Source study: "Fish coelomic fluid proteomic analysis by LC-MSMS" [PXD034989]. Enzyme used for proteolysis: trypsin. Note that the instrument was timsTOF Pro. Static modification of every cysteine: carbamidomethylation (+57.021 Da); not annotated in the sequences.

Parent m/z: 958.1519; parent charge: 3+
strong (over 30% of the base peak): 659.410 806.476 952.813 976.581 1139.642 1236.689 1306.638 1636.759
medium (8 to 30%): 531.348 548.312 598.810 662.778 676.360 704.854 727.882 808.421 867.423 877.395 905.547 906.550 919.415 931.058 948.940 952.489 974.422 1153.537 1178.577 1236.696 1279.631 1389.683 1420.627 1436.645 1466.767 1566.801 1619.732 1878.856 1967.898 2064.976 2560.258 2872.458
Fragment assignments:
531.348 y(5)
659.410 y(6) +Q
806.476 y(7) +F
905.547 y(8) +V
976.581 y(9) +A
1139.642 y(10) +Y
1236.696 y(11) +P
676.360 y(12)^2 +D
1566.801 y(14) +TN
548.312 b(5)
808.421 b(7) +PY
1178.577 b(11)
1306.638 b(12) +Q
1636.759 b(15) +TND
948.940 b(17)^2 +PY
1967.898 b(18) +A
1389.683 b(13)-H2O
1619.732 b(15)-NH3
1878.856 b(17)-H2O
952.489 p-NH3^3
2872.458 p
ID: SIIPHPYGPSEQTNDPYAVFQTLGLK
Confidence in the match: 90%
Lower-ranked matches: none in contention
Molecular formula: C132H198N32O40
Monoisotopic mass: 2871.4443 Da
Intensity explained: 56%
Bonds covered: 12 of 25
Order not fixed by the main ion series: S1-H5, P6-Y7, G8-E11, T13-N14, T22-K26